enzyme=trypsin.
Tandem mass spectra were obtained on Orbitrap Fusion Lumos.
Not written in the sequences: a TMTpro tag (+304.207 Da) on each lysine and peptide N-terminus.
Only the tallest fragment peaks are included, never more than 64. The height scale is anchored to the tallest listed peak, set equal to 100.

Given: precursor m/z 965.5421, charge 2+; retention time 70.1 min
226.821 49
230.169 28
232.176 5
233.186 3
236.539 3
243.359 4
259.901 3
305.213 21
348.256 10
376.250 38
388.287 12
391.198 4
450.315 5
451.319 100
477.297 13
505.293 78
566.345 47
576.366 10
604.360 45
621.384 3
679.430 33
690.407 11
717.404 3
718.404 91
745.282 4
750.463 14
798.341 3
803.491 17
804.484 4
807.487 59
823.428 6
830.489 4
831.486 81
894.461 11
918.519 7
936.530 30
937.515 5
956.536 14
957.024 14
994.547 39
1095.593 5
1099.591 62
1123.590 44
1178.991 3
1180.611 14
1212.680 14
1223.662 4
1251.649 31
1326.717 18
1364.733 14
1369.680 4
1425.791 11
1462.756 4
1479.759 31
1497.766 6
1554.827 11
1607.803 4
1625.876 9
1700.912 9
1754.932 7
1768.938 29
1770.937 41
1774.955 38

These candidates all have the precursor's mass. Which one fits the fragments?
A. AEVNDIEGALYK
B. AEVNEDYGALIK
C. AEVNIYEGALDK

AEVNIYEGALDK, candidate C.

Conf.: secure
What each peak is:
  305.213 tag ion
  348.256 a1
  376.250 b1
  391.198 internal NIY
  451.319 y1
  477.297 a2
  505.293 b2
  566.345 y2
  576.366 a3
  604.360 b3
  679.430 y3
  690.407 a4
  718.404 b4
  750.463 y4
  803.491 a5
  807.487 y5
  831.486 b5
  918.519 y6-H2O
  936.530 y6
  956.536 parent-H2O²⁺
  957.024 parent-NH3²⁺
  994.547 b6
  1095.593 a7
  1099.591 y7
  1123.590 b7
  1180.611 b8
  1212.680 y8
  1223.662 a9
  1251.649 b9
  1326.717 y9
  1364.733 b10
  1425.791 y10
  1479.759 b11
  1554.827 y11